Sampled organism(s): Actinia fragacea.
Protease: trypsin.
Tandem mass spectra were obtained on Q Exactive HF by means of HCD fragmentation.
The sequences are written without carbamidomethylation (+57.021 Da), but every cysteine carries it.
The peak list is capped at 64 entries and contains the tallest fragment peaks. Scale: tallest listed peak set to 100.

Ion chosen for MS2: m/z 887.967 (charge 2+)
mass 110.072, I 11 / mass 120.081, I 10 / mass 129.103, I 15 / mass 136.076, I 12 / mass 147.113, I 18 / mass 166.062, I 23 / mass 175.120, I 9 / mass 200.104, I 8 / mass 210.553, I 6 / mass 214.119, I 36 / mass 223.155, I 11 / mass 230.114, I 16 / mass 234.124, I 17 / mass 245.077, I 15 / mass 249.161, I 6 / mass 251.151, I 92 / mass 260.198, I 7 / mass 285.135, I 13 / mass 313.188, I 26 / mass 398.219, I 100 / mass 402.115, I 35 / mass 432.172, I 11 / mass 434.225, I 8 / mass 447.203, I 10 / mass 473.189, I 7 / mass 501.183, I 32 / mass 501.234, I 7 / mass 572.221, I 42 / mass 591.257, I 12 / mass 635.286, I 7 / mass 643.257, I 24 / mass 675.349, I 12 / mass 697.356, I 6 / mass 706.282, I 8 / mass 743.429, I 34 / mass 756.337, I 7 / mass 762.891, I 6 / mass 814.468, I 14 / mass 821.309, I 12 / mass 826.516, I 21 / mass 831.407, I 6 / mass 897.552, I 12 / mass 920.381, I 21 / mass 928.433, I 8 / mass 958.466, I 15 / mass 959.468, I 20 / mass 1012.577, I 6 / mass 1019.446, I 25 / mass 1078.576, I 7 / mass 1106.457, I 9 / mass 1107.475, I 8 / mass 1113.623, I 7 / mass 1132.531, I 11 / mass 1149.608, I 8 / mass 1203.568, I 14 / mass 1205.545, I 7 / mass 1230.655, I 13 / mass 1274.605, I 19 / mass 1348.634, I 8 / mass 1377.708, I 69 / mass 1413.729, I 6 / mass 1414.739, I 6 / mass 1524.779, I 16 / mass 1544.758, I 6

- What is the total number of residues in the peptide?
  The peptide is 16 residues long.

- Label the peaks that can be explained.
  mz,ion
147.113,y_1
434.225,y_4
743.429,y_7
814.468,y_8
1078.576,y_10
1149.608,y_11
1377.708,y_13
1524.779,y_14
762.891,y_14²⁺
251.151,b_2
398.219,b_3
697.356,b_6
129.103,y_1-H2O
223.155,a_2
447.203,int(FPMA)
635.286,int(PMATYA)
110.072,H immonium
120.081,F immonium
136.076,Y immonium

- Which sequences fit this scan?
  * IHFPMATYAPVISAEK	0.99

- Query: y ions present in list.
  y1, y4, y7, y8, y10, y11, y13 and y14.

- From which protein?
  Tubulin alpha chain (LOC116294080, A0A6P8HPB0, Actinia tenebrosa), residues 190 to 205.